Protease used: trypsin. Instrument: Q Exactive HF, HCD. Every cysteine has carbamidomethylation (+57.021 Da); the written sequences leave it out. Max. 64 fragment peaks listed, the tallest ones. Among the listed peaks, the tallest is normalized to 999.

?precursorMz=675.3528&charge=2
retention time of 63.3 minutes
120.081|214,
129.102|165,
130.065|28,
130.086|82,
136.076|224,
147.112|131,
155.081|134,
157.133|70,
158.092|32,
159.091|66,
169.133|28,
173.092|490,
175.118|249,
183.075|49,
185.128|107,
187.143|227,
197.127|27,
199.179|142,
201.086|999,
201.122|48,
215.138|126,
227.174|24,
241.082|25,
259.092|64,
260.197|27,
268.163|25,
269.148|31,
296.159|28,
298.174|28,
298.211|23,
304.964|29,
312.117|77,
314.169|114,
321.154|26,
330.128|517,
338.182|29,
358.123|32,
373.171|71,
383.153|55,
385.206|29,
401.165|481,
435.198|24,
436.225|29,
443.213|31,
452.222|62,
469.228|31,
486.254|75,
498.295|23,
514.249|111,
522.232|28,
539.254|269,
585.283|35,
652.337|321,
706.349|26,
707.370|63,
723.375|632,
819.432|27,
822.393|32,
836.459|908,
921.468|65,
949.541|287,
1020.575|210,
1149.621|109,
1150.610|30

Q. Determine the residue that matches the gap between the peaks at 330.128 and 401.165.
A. Here the gap is 71.037, a match for alanine (A) with its residue mass of 71.037.

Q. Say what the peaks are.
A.
175.118: y1 +R
338.182: y2 +Y
452.222: y3 +N
539.254: y4 +S
652.337: y5 +L
723.375: y6 +A
836.459: y7 +I
949.541: y8 +I
1020.575: y9 +A
1149.621: y10 +E
201.086: b2 +AE
330.128: b3 +E
401.165: b4 +A
514.249: b5 +I
158.092: y1-NH3
321.154: y2-NH3
435.198: y3-NH3
522.232: y4-NH3
706.349: y6-NH3
819.432: y7-NH3
183.075: b2-H2O
312.117: b3-H2O
383.153: b4-H2O
173.092: a2
373.171: a4
486.254: a5
157.133: AI-CO internal
185.128: AI internal
199.179: II-CO internal
201.122: LS internal
227.174: II internal
241.082: EE-H2O internal
259.092: EE internal
296.159: EAI-H2O internal
298.211: AII internal
314.169: EAI internal
443.213: EEAI internal
136.076: immonium Y

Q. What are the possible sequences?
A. AEEAIIALSNYR
Certainty: 99%

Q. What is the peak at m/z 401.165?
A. That's b4 at m/z 401.165, in other words the first 4 residues (AEEA), charge 1+.

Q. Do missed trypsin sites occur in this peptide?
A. It has none.